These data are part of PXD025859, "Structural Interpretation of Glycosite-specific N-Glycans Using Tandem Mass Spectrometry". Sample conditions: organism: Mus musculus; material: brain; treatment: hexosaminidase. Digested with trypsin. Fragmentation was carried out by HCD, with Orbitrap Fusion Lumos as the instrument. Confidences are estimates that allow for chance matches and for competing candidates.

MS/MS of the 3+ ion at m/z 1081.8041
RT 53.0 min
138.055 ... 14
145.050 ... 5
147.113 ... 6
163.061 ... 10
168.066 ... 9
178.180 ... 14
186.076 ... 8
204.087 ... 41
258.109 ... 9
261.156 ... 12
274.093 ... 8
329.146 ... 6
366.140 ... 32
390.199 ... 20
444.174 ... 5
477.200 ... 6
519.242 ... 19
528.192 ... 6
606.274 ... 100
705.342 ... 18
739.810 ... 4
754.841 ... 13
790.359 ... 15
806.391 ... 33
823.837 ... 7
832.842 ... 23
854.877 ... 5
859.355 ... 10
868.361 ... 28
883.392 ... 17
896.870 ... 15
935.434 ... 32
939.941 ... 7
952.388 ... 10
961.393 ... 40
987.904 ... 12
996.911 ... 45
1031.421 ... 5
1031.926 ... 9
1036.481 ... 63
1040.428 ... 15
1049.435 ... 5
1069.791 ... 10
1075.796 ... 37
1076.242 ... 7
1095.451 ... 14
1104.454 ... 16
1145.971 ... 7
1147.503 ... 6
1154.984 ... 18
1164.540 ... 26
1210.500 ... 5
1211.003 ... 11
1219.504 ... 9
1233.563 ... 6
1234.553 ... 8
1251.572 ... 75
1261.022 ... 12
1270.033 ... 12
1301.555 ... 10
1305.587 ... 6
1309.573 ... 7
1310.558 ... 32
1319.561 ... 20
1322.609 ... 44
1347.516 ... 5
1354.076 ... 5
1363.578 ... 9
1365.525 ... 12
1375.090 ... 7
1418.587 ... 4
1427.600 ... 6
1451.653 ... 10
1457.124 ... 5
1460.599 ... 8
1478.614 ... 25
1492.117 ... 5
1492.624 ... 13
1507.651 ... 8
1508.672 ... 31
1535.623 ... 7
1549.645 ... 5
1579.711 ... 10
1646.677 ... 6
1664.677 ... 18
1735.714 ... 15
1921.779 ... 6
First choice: ETTYMEQSHEELGEAGEASQTETVSEENK
Assignment confidence: 0.99
PTMs: none | Formula: C131H203N35O59S | Theoretical neutral mass: 3242.3681 Da | From protein: Oxysterol-binding protein-related protein 8 (Osbpl8, B9EJ86) | Observed mass: 3242.390 Da | Residues the ladder does not order: E1-Y4, E6-E11
Peak identities: y1 = 147.113, internal EQ = 258.109, y2 = 261.156, internal AGEA = 329.146, y3 = 390.199, b4-H2O = 477.200, y4 = 519.242, y5 = 606.274, y6 = 705.342, b12++ = 739.810, y14++ = 754.841, y15++ = 790.359, y7 = 806.391, b14-H2O++ = 823.837, b14++ = 832.842, y16++ = 854.877, b15-H2O++ = 859.355, b15++ = 868.361, y17++ = 883.392, b16++ = 896.870, y8 = 935.434, y18++ = 939.941, b17++ = 961.393, b18-H2O++ = 987.904, b18++ = 996.911, b19-H2O++ = 1031.421, b19-H2O++ isotope = 1031.926, y9 = 1036.481, b19++ = 1040.428, prec-H2O+++ = 1075.796, b20-H2O++ = 1095.451, b20++ = 1104.454, b21-H2O++ = 1145.971, y10-NH3 = 1147.503, b21++ = 1154.984, y10 = 1164.540, b22-H2O++ = 1210.500, b22-H2O++ isotope = 1211.003, b22++ = 1219.504, y11-H2O = 1233.563, y11-NH3 = 1234.553, y11 = 1251.572, b23-H2O++ = 1261.022, b23++ = 1270.033, y12-NH3 = 1305.587, y24++ = 1309.573, b24-H2O++ = 1310.558, b24++ = 1319.561, y12 = 1322.609, b11-H2O = 1347.516, b25-H2O++ = 1354.076, b11 = 1365.525, y25++ = 1375.090, b26-H2O++ = 1418.587, b26++ = 1427.600, y13 = 1451.653, b12-H2O = 1460.599, b12 = 1478.614, b27++ = 1492.117, b27++ isotope = 1492.624, y14 = 1508.672, b13 = 1535.623, y15 = 1579.711, b14-H2O = 1646.677, b14 = 1664.677, b15 = 1735.714, b17 = 1921.779